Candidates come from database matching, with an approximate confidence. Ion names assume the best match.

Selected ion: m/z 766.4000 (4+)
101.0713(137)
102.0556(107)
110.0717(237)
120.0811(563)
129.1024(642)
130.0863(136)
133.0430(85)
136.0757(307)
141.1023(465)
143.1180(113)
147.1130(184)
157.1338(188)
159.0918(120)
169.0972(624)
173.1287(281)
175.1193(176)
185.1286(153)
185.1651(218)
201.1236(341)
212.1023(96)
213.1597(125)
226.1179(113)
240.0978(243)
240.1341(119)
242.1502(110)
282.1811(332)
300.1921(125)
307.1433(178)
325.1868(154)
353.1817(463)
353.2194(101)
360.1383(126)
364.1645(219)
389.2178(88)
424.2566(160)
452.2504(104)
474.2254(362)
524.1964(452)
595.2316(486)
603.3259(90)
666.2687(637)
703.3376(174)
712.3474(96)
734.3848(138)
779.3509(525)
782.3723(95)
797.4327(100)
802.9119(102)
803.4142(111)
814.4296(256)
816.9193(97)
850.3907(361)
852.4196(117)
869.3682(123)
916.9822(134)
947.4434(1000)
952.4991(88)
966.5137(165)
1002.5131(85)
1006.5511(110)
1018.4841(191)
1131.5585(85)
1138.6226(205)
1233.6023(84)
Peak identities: y1+ +K (147.1130), y2+ +C[Carbamidomethyl] (307.1433), y3+ +G (364.1645), y4+ +C[Carbamidomethyl] (524.1964), y5+ +A (595.2316), y6+ +A (666.2687), y7+ +L (779.3509), y8+ +A (850.3907), y9+ +P (947.4434), y9++ (474.2254), y10+ +A (1018.4841), y11+ +L (1131.5585), b2+ +[Gln->pyro-Glu]-QQ (240.0978), b3+ +L (353.1817), b4+ +V (452.2504), b14++ (703.3376), b16++ +KV (816.9193), b18++ +SL (916.9822), b19++ +V (966.5137), y1-H2O+ (129.1024), y1-NH3+ (130.0863), a2+ (212.1023), a3+ (325.1868), a4+ (424.2566), int(AP-CO) (141.1023), int(LA-CO) (157.1338), int(AP) (169.0972), int(SL-CO) (173.1287), int(LA) (185.1286), int(LV-CO) (185.1651), int(SL) (201.1236), int(LV) (213.1597), int(APA) (240.1341), int(QL) (242.1502), int(LAP) (282.1811), int(VSL) (300.1921), int(LAPA) (353.2194), immonium Q (101.0713), immonium H (110.0717), immonium C(cam) (133.0430)
Match: [Gln->pyro-Glu]-QQLVDKHSTGGVGDKVSLVLAPALAAC[Carbamidomethyl]GC[Carbamidomethyl]K
Est. probability: 99%
Could also be: nothing close
Modifications: cyclisation to pyroglutamate on the N-terminus, carbamidomethylation on C27 and carbamidomethylation on C29 | Elemental formula: C131H220N38O42S2 | Calculated monoisotopic mass: 3061.5689 Da | Precursor mass error: +0.7 ppm | Intensity explained: 76% | Bonds covered: 17 of 29 | From protein: Thymidine phosphorylase (TYMP, P19971) | Residues: 110-139 | Precursor neutral mass: 3061.571 Da | Residues whose order the peaks leave open: Q1-Q2, D5-D14, K15-V16, S17-L18

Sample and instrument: The sample under study is from Homo sapiens. The sample: material: peripheral blood mononuclear cells; treatment: inflammatory stimulation plus dexamethasone; extract: cytoplasmic proteins. Peptides were generated by digestion with trypsin. The experiment used HCD for fragmentation.